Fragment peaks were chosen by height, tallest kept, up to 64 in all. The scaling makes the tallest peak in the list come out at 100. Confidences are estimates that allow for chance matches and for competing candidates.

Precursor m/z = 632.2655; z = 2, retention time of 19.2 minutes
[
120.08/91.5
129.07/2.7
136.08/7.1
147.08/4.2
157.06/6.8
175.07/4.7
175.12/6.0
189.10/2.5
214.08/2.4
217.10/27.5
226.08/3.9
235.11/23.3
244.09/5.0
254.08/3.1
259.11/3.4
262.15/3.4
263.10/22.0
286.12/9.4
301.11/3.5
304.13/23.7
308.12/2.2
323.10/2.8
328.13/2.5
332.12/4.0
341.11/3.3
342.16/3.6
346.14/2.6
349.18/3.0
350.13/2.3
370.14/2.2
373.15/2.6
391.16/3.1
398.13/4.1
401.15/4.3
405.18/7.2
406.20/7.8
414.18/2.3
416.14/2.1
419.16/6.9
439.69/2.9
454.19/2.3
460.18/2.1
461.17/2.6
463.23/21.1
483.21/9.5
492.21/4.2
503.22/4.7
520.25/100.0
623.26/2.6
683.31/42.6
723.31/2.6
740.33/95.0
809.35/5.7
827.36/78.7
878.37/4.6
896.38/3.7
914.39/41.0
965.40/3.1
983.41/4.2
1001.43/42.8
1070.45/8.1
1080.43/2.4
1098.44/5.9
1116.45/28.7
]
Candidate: FS(+27.99)SSSGYGGGSSR, 85%; alternatively (+27.99)-FSSSSGYGGGSSR, 5%
The site of the modification is ambiguous.
Formula: C51H74N16O22
Calculated monoisotopic mass: 1262.5164 Da
Precursor mass error: +0.1 ppm
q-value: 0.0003
From protein: Keratin, type I cytoskeletal 9 (KRT9, P35527)
Order taken from the database: none
Identified fragments, assuming the first:
[
120.08/91.5 F immonium
129.07/2.7 unknown
136.08/7.1 Y immonium
147.08/4.2 int SS-CO
157.06/6.8 int SS-H2O
175.07/4.7 int SS
175.12/6.0 y1+
189.10/2.5 unknown
214.08/2.4 unknown
217.10/27.5 unknown
226.08/3.9 unknown
235.11/23.3 a2+
244.09/5.0 unknown
254.08/3.1 unknown
259.11/3.4 unknown
262.15/3.4 y2+
263.10/22.0 b2+
286.12/9.4 unknown
301.11/3.5 unknown
304.13/23.7 unknown
308.12/2.2 int SGY
323.10/2.8 unknown
328.13/2.5 unknown
332.12/4.0 b3-H2O+
341.11/3.3 unknown
342.16/3.6 y7++
346.14/2.6 unknown
349.18/3.0 y3+
350.13/2.3 b3+
370.14/2.2 unknown
373.15/2.6 unknown
391.16/3.1 unknown
398.13/4.1 unknown
401.15/4.3 unknown
405.18/7.2 y9-H2O++
406.20/7.8 y4+
414.18/2.3 y9++
416.14/2.1 unknown
419.16/6.9 b4-H2O+
439.69/2.9 unknown
454.19/2.3 unknown
460.18/2.1 unknown
461.17/2.6 unknown
463.23/21.1 y5+
483.21/9.5 unknown
492.21/4.2 y11-H2O++
503.22/4.7 y6-NH3+
520.25/100.0 y6+
623.26/2.6 p-H2O++
683.31/42.6 y7+
723.31/2.6 y8-NH3+
740.33/95.0 y8+
809.35/5.7 y9-H2O+
827.36/78.7 y9+
878.37/4.6 unknown
896.38/3.7 y10-H2O+
914.39/41.0 y10+
965.40/3.1 unknown
983.41/4.2 y11-H2O+
1001.43/42.8 y11+
1070.45/8.1 unknown
1080.43/2.4 unknown
1098.44/5.9 y12-H2O+
1116.45/28.7 y12+
]

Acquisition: Organism(s): Mus musculus. Sample conditions: material: keratinocytes; genotype: Cre-inducible TurboID-MAP3K1 transgenic. The proteins were cleaved with trypsin. Mass spectrometer Orbitrap Eclipse, fragmentation HCD.